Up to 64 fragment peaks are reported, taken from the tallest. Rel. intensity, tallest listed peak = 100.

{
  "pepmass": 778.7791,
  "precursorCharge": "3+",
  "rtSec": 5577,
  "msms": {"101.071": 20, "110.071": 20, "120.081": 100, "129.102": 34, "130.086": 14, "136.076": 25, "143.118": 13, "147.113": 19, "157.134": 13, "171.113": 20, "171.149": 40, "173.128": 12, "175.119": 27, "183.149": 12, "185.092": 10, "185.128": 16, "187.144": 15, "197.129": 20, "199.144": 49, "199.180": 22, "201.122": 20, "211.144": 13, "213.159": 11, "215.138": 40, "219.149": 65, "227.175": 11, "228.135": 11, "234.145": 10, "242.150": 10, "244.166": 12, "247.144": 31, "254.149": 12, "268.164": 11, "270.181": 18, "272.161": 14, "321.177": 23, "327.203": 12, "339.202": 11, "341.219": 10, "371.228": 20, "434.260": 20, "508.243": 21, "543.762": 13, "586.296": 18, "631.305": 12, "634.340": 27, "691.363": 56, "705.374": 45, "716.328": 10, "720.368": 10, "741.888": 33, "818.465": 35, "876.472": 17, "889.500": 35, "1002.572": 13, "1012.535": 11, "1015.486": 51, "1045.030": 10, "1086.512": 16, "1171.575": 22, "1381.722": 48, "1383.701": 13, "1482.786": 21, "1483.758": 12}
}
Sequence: VVITGIGLVTPLGVGTHLVW[+31.9898]DR
Estimated probability: 0.35
Neutral mass: 2333.315 Da
Peak labels: 110.071 is imm(H), 171.149 is a2, 175.119 is y1, 199.144 is b2, 228.135 is internal-GIG, 254.149 is internal-ITG-H2O, 268.164 is internal-PLG, 270.181 is internal-GLV, 272.161 is internal-ITG, 327.203 is internal-LGVG, 341.219 is internal-GIGL, 371.228 is internal-VITG, 586.296 is y10^2, 691.363 is y12^2, 720.368 is y5, 741.888 is y13^2, 876.472 is y16^2, 1015.486 is y8, 1171.575 is y10, 1381.722 is y12

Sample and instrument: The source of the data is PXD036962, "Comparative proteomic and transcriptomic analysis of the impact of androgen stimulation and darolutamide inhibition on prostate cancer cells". The sample originates from Homo sapiens. The sample: strain: VCaP; material: prostate cancer cell line. The protease used was trypsin. For these measurements the instrument was Q Exactive Plus and fragmentation was done by HCD.